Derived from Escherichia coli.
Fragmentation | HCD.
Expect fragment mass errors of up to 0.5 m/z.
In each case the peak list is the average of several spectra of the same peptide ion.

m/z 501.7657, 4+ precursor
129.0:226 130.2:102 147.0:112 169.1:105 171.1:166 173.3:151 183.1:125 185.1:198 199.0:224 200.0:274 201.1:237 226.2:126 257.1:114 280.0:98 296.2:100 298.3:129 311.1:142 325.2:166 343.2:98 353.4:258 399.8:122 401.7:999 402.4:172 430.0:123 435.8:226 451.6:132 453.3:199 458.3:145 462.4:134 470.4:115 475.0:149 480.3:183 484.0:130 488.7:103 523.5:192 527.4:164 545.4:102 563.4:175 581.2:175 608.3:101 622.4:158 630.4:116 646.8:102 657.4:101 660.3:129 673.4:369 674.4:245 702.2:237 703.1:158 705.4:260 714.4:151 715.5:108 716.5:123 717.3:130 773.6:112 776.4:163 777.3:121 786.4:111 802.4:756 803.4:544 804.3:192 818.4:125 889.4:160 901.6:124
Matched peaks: 343.2 y3 +APR | 480.3 y4 +H | 608.3 y5 +Q | 705.4 y6 +P | 353.4 y6 2+ | 802.4 y7 +P | 401.7 y7 2+ | 901.6 y8 +V | 776.4 y14 2+ | 226.2 b2 +QP | 325.2 b3 +V | 453.3 b4 +Q | 581.2 b5 +Q | 660.3 b6-H2O
Interpretation: QPVQQPPEAQVPPQHAPR (confidence 99%)
Modified residues: none
Formula: C88H138N28O26
Calculated monoisotopic mass: 2003.0337 Da
Cleavages seen: 10 of 17
Order not fixed by the main ion series: Q1-P2, P6-Q10, A16-R18